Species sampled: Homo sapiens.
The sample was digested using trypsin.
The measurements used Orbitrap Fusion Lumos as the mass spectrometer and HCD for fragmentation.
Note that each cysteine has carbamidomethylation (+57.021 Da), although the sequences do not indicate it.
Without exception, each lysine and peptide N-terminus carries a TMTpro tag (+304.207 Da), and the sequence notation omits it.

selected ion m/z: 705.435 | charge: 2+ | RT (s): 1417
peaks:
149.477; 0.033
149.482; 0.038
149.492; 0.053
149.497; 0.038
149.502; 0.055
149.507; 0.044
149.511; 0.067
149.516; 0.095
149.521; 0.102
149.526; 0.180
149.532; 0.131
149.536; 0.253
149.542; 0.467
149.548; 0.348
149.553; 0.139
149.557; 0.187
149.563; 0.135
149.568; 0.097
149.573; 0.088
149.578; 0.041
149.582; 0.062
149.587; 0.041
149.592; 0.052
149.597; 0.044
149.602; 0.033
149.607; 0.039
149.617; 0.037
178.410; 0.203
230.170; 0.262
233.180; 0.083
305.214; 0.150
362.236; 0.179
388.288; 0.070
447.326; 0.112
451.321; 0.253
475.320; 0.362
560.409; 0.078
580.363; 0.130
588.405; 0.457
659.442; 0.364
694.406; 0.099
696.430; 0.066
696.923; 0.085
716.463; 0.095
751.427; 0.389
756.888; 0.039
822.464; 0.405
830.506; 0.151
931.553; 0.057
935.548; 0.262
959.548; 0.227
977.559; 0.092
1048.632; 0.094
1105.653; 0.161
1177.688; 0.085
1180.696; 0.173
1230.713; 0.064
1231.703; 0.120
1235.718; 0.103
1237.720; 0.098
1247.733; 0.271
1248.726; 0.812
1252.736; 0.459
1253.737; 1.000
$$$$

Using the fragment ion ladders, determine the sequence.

The precursor ion at m/z 705.435 carries charge 2+, so its neutral mass is 1408.855 Da.

We read the y series from the C-terminus, starting from water plus a proton (19.018):
y1 451.321: +432.303 = K(+304.21)
y2 580.363: +129.042 = E
y3 694.406: +114.043 = N
y4 751.427: +57.021 = G
y5 822.464: +71.037 = A
y6 935.548: +113.084 = L/I
y7 1048.632: +113.084 = L/I
Beyond the last y ion, up to the whole peptide (MH+): 361.23 = G with the terminal +304.21

Start at 1.007 (a proton) and follow the b series from the N-terminus:
b1 362.236: +361.229 = G with the terminal +304.21
b2 475.320: +113.084 = L/I
b3 588.405: +113.085 = L/I
b4 659.442: +71.037 = A
b5 716.463: +57.021 = G
b6 830.506: +114.043 = N
b7 959.548: +129.042 = E
Step from the final b ion to the whole peptide (MH+ - H2O): 432.30 = K(+304.21)

Match = GLLAGNEK, mass (calc.) = 1408.854 Da. These steps cannot tell L from I.

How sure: very strong, 99%
Peak assignments:
  305.214 tag ion
  362.236 b1
  447.326 a2
  451.321 y1
  475.320 b2
  560.409 a3
  580.363 y2
  588.405 b3
  659.442 b4
  694.406 y3
  696.430 precursor-H2O(2+)
  696.923 precursor-NH3(2+)
  716.463 b5
  751.427 y4
  822.464 y5
  830.506 b6
  931.553 a7
  935.548 y6
  959.548 b7
  1048.632 y7